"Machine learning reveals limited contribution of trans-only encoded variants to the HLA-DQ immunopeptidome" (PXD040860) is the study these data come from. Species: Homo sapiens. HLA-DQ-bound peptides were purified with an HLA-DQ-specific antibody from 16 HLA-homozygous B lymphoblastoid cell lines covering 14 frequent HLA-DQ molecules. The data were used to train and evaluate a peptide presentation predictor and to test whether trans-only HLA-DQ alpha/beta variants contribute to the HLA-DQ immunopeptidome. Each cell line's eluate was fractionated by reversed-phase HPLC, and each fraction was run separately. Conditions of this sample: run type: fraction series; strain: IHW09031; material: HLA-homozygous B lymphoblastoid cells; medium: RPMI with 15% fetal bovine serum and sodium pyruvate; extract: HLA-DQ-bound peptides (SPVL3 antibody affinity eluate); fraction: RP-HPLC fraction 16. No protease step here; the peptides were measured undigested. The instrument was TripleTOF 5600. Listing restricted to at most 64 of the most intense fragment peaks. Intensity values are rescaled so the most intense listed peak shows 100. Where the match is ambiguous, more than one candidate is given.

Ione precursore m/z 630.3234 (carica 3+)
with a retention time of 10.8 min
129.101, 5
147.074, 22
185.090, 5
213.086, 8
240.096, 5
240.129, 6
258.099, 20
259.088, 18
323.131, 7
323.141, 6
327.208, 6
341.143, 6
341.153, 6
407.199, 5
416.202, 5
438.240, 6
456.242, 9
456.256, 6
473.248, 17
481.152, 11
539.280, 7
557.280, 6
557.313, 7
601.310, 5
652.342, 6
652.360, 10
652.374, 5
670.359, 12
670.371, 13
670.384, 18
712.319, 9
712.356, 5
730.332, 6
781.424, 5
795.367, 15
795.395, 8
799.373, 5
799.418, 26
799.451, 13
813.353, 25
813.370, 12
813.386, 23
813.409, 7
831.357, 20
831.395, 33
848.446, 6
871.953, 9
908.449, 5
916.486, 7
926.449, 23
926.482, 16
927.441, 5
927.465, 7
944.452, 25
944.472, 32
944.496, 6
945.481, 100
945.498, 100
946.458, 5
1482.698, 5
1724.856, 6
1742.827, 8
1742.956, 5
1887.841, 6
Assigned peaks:
* 147.07 = y1
* 848.45 = y7
* 945.48 = y8
* 473.25 = y8^2
* 730.33 = b6
* 831.40 = b7
* 416.20 = b7^2
* 944.47 = b8
* 1742.83 = b15
* 871.95 = b15^2
* 258.10 = y2-H2O
* 259.09 = y2-NH3
* 927.47 = y8-H2O
* 213.09 = b2-H2O
* 341.14 = b3-H2O
* 712.32 = b6-H2O
* 813.37 = b7-H2O
* 407.20 = b7-H2O^2
* 926.45 = b8-H2O
* 927.44 = b8-NH3
* 1482.70 = b13-H2O
* 1724.86 = b15-H2O
* 916.49 = a8
* 327.21 = int. PTK
* 456.24 = int. PTKE
* 670.38 = int. PTKETI
Sequences that fit: {"ETQEKNTLPTKETIEQ": "90%"}
Formula: C79H133N21O32; Calculated mass: 1887.9426 Da; Intensity explained: 47%; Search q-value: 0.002; Protein: Thymosin beta-10 (TMSB10, P63313); Organism: Homo sapiens; Stretches of unproven order: E1-N6, T10-E15